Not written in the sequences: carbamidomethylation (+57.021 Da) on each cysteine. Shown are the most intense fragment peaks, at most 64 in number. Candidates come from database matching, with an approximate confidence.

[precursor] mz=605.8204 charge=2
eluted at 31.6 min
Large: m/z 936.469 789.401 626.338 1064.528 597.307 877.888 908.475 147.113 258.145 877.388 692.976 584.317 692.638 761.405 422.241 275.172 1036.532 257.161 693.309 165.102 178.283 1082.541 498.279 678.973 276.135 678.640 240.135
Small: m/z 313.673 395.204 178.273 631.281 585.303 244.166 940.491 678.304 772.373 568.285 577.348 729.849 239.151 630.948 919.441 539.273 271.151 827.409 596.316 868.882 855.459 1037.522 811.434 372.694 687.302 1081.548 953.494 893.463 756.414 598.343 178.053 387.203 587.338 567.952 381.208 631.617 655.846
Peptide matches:
1. (+43.01)-ARLNQYFQK (more likely than not)
Assignments: 147.113 is y1, 257.161 is y2-H2O, 258.145 is y2-NH3, 271.151 is b2, 275.172 is y2, 276.135 is FQ internal, 313.673 is b5^2, 395.204 is b6^2, 422.241 is y3, 498.279 is b4, 585.303 is y4, 597.307 is prec-NH3^2, 598.343 is a5, 626.338 is b5, 761.405 is a6, 772.373 is b6-NH3, 789.401 is b6, 827.409 is y6, 908.475 is a7, 919.441 is b7-NH3, 936.469 is b7, 940.491 is y7, 1036.532 is a8, 1064.528 is b8

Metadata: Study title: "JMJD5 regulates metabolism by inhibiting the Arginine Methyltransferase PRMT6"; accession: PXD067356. The study covers Homo sapiens and Mus musculus. The proteins had been digested by trypsin. Fragmentation: HCD; instrument: Orbitrap Fusion Lumos.